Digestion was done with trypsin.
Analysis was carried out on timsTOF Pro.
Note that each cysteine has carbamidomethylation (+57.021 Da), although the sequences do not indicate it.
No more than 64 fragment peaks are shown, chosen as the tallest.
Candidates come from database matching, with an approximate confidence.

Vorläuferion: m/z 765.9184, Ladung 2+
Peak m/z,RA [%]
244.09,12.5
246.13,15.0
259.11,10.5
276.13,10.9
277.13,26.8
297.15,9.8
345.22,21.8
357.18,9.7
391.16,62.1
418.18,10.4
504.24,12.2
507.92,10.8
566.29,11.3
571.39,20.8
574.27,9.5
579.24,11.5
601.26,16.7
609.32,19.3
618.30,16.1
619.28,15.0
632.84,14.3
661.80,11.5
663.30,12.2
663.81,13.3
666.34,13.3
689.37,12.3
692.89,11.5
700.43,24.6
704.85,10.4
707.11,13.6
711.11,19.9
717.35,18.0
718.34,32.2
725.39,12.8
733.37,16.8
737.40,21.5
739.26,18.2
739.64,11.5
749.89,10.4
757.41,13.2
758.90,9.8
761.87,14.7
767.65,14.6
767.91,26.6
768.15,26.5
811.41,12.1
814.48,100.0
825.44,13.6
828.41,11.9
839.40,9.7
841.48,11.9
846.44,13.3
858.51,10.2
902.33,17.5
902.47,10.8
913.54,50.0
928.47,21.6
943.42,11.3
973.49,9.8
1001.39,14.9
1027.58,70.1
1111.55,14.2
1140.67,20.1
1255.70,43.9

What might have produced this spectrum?
1. FQDLNVNELLLGR (prob. 0.99)

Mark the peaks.
814.48: y7+, 1027.58: y9+, 391.16: b3+, 913.54: y8+, 1255.70: y11+, 700.43: y6+, 345.22: y3+, 571.39: y5+, 1140.67: y10+, 717.35: b6+, 601.26: b5-NH3+, 618.30: b5+, 757.41: parent-NH3++, 244.09: internal QD, 504.24: b4+, 943.42: b8-NH3+, 276.13: b2+, 259.11: b2-NH3+, 357.18: internal QDL

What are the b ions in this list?
b2, b3, b4, b5 and b6.

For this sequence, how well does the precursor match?
By calculation the m/z is 765.9174, which means an error of +1.3 ppm.

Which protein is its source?
Uncharacterized protein (IZO911_LOCUS2001, A0A813MJY1, Adineta steineri), residues 625 to 637 (shared; other genes: 7).

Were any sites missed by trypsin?
No.